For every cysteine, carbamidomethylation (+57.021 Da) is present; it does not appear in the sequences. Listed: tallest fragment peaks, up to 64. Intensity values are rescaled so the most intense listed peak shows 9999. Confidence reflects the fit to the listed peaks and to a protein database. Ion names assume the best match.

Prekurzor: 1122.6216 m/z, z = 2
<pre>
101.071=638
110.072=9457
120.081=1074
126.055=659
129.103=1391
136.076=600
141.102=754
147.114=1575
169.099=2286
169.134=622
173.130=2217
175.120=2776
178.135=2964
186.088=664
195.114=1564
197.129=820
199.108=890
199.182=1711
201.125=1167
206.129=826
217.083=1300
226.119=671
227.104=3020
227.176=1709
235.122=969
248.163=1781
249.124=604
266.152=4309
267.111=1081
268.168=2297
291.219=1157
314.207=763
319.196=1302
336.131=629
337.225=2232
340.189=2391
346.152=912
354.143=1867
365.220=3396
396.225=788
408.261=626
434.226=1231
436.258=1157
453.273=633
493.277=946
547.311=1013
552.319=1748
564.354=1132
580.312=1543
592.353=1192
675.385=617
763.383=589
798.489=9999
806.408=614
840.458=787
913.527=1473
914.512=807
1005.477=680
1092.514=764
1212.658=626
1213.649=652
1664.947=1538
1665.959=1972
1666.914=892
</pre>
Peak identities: {"175.120": "y1 +R", "798.489": "y8", "913.527": "y9 +D", "1212.658": "y12 +LAD", "1664.947": "y16", "227.176": "b2 +LL", "314.207": "b3 +S", "580.312": "b5 +EH", "806.408": "b7 +PE", "199.182": "a2", "552.319": "a5", "268.168": "int. PVA", "336.131": "int. SEH-H2O", "340.189": "int. PEL", "354.143": "int. SEH", "453.273": "int. PELL", "110.072": "immonium H", "1665.959": "y16 M+1"}
Match: LLSEHPELLLADDPVATAALR
Confidence: fairly confident, 90%
Modifications: none
Theoretical neutral mass: 2243.2161 Da
Share of listed intensity explained: 43%
Bond coverage: 8 of 20
Measured neutral mass: 2243.229 Da
Order taken from the database: E4-H5, P6-E7, L10-D12, P14-L20

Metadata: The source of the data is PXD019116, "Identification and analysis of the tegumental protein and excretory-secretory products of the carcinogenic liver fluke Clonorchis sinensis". Species in the dataset: Rattus norvegicus and Clonorchis sinensis. Proteins were digested with trypsin. Recorded on LTQ Orbitrap Elite.